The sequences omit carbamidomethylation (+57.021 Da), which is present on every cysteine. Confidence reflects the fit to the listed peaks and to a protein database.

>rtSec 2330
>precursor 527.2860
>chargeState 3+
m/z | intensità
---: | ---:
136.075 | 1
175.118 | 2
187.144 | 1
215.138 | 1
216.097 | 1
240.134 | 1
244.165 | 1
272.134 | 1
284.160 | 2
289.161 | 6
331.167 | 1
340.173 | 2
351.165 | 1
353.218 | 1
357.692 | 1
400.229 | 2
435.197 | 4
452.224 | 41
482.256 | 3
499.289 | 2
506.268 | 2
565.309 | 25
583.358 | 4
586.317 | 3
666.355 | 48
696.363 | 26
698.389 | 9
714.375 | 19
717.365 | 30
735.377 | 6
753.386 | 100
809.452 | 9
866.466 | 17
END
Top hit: QKLESQISTLYGGR
Confidence: almost certain
Could also be: none
Modified residues: none
Elemental formula: C68H114N20O23
Calculated monoisotopic mass: 1578.8366 Da
Precursor mass error: -0.3 ppm
Intensity explained: 85%
Bonds covered: 9 of 13
Annotation:
immonium Y	136.075
y1	175.118
TL-28 internal	187.144
TL internal	215.138
SQ internal	216.097
b2-17	240.134
y3-17	272.134
y3	289.161
b3-17	353.218
b6^2	357.692
y4-17	435.197
y4	452.224
b4-17	482.256
b4	499.289
y5	565.309
b5	586.317
y6	666.355
b6-18	696.363
b6	714.375
y7-18	735.377
y7	753.386
b7-18	809.452
y8	866.466

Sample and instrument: Cleavage enzyme: trypsin. The mass spectrometer used for acquisition was Q Exactive.